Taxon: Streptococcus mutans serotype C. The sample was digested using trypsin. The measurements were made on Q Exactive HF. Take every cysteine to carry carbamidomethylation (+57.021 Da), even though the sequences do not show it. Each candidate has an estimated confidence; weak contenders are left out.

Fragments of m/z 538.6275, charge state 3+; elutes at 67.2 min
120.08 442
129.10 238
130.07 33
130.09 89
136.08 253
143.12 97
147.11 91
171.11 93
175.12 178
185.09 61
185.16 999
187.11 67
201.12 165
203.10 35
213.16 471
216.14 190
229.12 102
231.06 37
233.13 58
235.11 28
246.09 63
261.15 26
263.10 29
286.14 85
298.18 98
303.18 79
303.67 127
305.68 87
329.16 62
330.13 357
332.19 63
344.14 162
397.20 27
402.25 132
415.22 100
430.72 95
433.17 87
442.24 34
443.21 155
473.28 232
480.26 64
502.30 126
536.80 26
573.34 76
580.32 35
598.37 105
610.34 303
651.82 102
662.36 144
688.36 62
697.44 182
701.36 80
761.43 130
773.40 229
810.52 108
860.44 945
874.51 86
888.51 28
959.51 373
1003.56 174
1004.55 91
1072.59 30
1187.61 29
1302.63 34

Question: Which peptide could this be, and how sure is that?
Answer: VLVDDLVSYHAVGAR
Certainty: 99%
Other candidates: nothing close

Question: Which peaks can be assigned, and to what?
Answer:
- a2, 185.16
- y8, 860.44
- b2, 213.16
- y9, 959.51
- internal VDD, 330.13
- y6, 610.34
- Imm-Y, 136.08
- y5, 473.28
- y7, 773.40
- y1, 175.12
- internal DL-CO, 201.12
- internal DDL, 344.14
- internal LVDD, 443.21
- y4, 402.25
- y12++, 651.82
- internal DL, 229.12
- internal DLVS, 415.22
- internal AV-CO, 143.12
- y8++, 430.72
- internal AV, 171.11
- y6++, 305.68
- y13++, 701.36
- y3, 303.18
- internal VS, 187.11
- y9++, 480.26
- internal DD, 231.06
- y12, 1302.63
- y10, 1072.59
- y11, 1187.61
- y10++, 536.80

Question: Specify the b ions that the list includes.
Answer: b2.

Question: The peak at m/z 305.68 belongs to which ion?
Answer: The peak at m/z 305.68 is the ion y6++, which here means the last 6 residues (HAVGAR), charge 2+.

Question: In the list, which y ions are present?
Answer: y1, y3, y4, y5, y6, y7, y8, y9, y10, y11, y12 and y13.

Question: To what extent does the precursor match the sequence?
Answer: Against the calculated m/z of 538.6264, the error is +2.1 ppm.